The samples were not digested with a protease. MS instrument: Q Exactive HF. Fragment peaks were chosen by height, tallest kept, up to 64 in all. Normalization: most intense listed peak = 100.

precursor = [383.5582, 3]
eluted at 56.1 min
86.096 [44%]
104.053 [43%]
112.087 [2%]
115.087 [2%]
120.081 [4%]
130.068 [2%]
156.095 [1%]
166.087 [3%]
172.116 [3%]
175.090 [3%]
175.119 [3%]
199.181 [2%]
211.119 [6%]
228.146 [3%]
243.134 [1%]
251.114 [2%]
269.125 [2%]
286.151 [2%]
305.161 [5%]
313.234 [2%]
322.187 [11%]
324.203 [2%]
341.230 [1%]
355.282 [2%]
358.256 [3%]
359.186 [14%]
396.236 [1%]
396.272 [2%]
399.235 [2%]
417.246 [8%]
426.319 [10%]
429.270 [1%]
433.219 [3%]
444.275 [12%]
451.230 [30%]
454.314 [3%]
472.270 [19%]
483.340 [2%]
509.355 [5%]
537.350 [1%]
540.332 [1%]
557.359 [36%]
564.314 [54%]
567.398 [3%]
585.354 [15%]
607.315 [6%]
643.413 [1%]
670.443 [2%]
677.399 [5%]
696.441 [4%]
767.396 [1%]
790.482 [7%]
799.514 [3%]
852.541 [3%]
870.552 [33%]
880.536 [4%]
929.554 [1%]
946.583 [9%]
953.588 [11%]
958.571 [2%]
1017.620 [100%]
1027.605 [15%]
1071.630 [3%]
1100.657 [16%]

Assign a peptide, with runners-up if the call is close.
1) MARLILERF, 0.99

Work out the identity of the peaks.
y8 = 1017.620; y4 = 564.314; immonium L/I = 86.096; immonium M = 104.053; a5 = 557.359; y3 = 451.230; b4 = 472.270; b5 = 585.354; b3 = 359.186; a4 = 444.275; y2 = 322.187; y7 = 946.583; y6 = 790.482; y5 = 677.399; y2-NH3 = 305.161; immonium F = 120.081; a2 = 175.090; int. AR = 228.146; y3-H2O = 433.219; y1 = 166.087; int. ARLI = 454.314; int. ER = 286.151; int. LER = 399.235; immonium R-NH3 = 112.087; int. LE = 243.134; int. ARL = 341.230; y7-NH3 = 929.554

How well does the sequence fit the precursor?
Referenced to the computed m/z of 383.5585, the error is -0.7 ppm.

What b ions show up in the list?
b3, b4 and b5.

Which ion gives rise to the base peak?
That's y8 at m/z 1017.620, in other words the last 8 residues (ARLILERF), charge 1+.